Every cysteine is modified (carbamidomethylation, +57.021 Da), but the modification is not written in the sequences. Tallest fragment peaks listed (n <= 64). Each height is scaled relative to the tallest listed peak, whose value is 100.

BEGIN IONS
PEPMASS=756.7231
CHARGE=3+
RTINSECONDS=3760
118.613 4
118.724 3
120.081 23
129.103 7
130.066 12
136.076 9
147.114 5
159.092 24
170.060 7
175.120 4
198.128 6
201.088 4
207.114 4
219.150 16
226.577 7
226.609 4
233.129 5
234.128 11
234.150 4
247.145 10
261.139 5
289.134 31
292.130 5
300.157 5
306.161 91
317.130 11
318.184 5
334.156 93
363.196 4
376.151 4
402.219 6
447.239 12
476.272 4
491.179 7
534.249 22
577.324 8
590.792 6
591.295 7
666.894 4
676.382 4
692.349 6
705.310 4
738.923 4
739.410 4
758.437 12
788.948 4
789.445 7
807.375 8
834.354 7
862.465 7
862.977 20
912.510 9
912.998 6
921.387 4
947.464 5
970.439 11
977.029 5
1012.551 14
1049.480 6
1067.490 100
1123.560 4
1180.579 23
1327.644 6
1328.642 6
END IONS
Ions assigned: 147.114 -> y1, 476.272 -> y4, 577.324 -> y5, 692.349 -> y6, 807.375 -> y7, 970.439 -> y8, 1067.490 -> y9, 534.249 -> y9^2, 1180.579 -> y10, 590.792 -> y10^2, 1327.644 -> y11, 129.103 -> y1-H2O, 1049.480 -> y9-H2O, 376.151 -> internal PYD, 447.239 -> internal WFL, 491.179 -> internal PYDD, 705.310 -> internal PYDDTL, 120.081 -> imm. F, 136.076 -> imm. Y, 159.092 -> imm. W, 591.295 -> y10^2 iso1, 1328.642 -> y11 iso1
Proposed sequence: GPVMITRWFLPYDDTLESK
Est. probability: 99%
PTMs: none
Monoisotopic mass: 2267.1296 Da
Explained intensity: 39%
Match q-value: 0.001
Peptide ends: one end was not made by the enzyme

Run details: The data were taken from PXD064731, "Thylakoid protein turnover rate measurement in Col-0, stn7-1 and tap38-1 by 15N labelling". The sample comes from Arabidopsis thaliana. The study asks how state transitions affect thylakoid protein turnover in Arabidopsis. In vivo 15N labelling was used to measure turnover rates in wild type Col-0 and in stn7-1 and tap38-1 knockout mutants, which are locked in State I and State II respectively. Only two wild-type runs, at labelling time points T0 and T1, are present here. The sample: strain: Col-0; genotype: wild type; treatment: 15N metabolic labelling. enzyme=trypsin. The fragmentation method was HCD, and the measurements were made on Orbitrap Exploris 240.